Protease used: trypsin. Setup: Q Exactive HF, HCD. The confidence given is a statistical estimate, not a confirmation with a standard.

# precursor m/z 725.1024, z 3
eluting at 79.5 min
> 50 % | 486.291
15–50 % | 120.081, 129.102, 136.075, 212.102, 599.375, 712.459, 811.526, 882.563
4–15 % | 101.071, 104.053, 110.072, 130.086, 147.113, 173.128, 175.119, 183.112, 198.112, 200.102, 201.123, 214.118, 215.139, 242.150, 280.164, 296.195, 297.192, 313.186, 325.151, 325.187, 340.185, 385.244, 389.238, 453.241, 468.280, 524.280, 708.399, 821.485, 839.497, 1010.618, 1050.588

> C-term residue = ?
That is lysine (K).

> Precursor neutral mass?
That works out to 2172.285 Da: (m/z − 1.00728) × 3.

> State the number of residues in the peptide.
The peptide has 20 residues.

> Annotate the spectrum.
147.113  y1
389.238  y2
486.291  y3
599.375  y4
712.459  y5
811.526  y6
882.563  y7
1010.618  y8
201.123  b2
385.244  b4
839.497  b9
1050.588  b11
129.102  y1-H2O
130.086  y1-NH3
468.280  y3-H2O
183.112  b2-H2O
296.195  b3-H2O
708.399  b8-H2O
821.485  b9-H2O
173.128  a2
200.102  internal AQ
212.102  internal PN
214.118  internal GGV
215.139  internal TI
242.150  internal IQ
313.186  internal IAQ
325.187  internal LPN
340.185  internal PK[+114.0317]
453.241  internal PNIQ
524.280  internal PNIQA
101.071  Q immonium

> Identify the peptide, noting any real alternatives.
{"VTIAQGGVLPNIQAVLLPK[+114.0317]K": "90%"}

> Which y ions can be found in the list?
y1, y2, y3, y4, y5, y6, y7 and y8.